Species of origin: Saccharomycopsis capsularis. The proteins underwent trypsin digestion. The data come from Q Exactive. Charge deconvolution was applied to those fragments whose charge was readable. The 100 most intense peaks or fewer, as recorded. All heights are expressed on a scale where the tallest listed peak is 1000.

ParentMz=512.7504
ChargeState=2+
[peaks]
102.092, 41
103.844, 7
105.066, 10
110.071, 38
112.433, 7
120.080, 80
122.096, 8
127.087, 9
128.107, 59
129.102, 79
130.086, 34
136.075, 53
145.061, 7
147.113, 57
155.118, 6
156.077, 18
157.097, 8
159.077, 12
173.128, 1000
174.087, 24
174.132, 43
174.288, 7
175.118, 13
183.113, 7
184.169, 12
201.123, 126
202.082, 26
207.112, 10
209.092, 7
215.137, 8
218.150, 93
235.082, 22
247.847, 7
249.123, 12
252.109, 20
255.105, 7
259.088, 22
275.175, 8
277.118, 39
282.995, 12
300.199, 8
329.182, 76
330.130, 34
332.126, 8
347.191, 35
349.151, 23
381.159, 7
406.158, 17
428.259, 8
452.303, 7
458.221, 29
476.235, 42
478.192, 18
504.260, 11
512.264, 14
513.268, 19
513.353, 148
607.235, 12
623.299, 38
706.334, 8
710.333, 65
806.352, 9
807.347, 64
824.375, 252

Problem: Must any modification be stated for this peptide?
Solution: Nope.

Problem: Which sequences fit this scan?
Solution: {"SINSFEEAK": "almost certain, 99%"}

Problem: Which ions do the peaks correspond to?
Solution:
120.080  F immonium
129.102  y1-H2O
130.086  y1-NH3
147.113  y1
173.128  a2
174.087  internal-NS-CO
174.132  a2 isotope
183.113  b2-H2O
201.123  b2
202.082  internal-NS
218.150  y2
249.123  internal-FE-CO
277.118  internal-FE
329.182  y3-H2O
330.130  internal-EEA
347.191  y3
349.151  internal-NSF
406.158  internal-FEE
458.221  y4-H2O
476.235  y4
478.192  internal-NSFE
623.299  y5
710.333  y6
807.347  b7
824.375  y7